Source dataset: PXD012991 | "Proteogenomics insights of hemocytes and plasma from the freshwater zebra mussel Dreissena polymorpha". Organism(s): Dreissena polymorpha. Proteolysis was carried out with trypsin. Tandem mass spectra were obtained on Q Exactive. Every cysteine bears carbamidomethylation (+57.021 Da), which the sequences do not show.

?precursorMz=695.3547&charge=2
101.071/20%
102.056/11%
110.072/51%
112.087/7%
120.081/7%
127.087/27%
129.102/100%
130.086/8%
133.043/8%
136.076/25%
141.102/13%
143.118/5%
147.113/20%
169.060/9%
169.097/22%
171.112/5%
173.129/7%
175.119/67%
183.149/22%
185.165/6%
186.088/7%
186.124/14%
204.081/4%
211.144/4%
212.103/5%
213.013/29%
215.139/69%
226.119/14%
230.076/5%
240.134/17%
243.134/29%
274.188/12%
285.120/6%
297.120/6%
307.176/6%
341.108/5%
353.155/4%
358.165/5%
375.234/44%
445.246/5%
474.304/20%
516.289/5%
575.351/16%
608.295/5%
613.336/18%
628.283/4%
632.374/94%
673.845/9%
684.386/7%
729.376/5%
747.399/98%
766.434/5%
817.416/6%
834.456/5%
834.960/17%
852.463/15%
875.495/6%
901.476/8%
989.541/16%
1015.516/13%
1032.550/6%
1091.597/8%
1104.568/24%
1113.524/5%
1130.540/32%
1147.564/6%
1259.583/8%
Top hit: IEDNK(+43.01)DGTVTVR
Reliability: 85%
Modified residues: carbamylation on K5; Elemental formula: C56H96N18O23; Mass error: +3.8 ppm; Intensity explained: 47%
Assignments: 102.056 imm E, 112.087 imm R-NH3, 175.119 y1, 215.139 a2, 230.076 internal-DN, 243.134 b2, 274.188 y2, 358.165 b3, 375.234 y3, 474.304 y4, 575.351 y5, 608.295 b11(2+), 632.374 y6, 747.399 y7, 901.476 y8-NH3, 1015.516 y9-NH3, 1032.550 y9, 1130.540 y10-NH3, 1147.564 y10, 1259.583 y11-NH3